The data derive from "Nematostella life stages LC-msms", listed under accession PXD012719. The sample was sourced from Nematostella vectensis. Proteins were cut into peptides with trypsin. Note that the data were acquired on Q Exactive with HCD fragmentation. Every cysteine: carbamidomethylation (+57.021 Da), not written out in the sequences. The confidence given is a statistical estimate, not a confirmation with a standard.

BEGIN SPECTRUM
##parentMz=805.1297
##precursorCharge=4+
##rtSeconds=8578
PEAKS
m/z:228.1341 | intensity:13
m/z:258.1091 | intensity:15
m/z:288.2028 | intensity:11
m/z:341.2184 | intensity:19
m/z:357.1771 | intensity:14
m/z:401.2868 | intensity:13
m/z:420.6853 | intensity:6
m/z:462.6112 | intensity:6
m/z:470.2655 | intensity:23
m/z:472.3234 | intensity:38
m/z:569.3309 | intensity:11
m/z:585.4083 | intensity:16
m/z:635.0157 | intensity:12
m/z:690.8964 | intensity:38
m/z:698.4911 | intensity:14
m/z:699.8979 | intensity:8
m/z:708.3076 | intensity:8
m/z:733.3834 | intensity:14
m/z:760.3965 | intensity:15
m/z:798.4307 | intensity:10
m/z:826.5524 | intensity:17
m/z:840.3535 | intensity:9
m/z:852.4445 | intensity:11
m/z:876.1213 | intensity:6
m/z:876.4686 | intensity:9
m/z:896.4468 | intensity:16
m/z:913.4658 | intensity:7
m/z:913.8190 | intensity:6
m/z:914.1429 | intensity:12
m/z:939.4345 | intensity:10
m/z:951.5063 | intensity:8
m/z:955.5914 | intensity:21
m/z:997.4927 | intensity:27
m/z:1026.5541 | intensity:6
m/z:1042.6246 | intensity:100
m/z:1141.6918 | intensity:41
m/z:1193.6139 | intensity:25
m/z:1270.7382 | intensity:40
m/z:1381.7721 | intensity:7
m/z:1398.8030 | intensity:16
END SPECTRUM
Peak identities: 733.3834 -> y6, 896.4468 -> y7 +Y, 997.4927 -> y8 +T, 1193.6139 -> y10 +PV, 840.3535 -> b7-H2O, 420.6853 -> b7-H2O²⁺, 939.4345 -> b8-H2O, 708.3076 -> b12-NH3²⁺
Sequence: (+43.01)-HENSVFTVMENTLVGYCPVTYTTLNER (very low)
Neutral mass: 3216.490 Da